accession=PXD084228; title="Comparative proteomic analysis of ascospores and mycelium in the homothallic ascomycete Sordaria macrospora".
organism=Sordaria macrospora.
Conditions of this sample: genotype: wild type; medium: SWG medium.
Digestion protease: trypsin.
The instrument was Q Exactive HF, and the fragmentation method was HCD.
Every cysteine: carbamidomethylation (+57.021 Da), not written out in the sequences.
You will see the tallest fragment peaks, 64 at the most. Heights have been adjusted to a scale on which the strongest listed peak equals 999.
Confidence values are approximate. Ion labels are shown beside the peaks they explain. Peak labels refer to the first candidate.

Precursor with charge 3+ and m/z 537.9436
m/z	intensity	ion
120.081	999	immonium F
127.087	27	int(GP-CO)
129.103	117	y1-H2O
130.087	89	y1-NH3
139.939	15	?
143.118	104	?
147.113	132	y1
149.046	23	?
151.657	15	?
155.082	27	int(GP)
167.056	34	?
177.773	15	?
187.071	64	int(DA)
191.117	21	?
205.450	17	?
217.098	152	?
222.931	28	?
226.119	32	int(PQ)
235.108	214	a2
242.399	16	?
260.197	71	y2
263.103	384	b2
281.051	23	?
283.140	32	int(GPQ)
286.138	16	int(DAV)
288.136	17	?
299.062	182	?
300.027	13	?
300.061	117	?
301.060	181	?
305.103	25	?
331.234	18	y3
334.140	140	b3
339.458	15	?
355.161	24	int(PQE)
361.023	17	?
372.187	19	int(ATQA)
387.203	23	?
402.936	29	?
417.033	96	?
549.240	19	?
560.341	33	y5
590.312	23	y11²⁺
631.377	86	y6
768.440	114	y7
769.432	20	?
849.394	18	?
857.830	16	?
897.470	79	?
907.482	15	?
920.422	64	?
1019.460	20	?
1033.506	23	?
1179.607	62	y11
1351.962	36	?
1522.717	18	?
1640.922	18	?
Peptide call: FDAVGPQEHATQALK, probability 0.99
PTMs: none
Elemental formula: C71H110N20O23
Bonds covered: 9 of 14
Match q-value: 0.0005
Precursor neutral mass: 1610.809 Da
Order not shown by the fragments: F1-D2, G5-E8, T11-Q12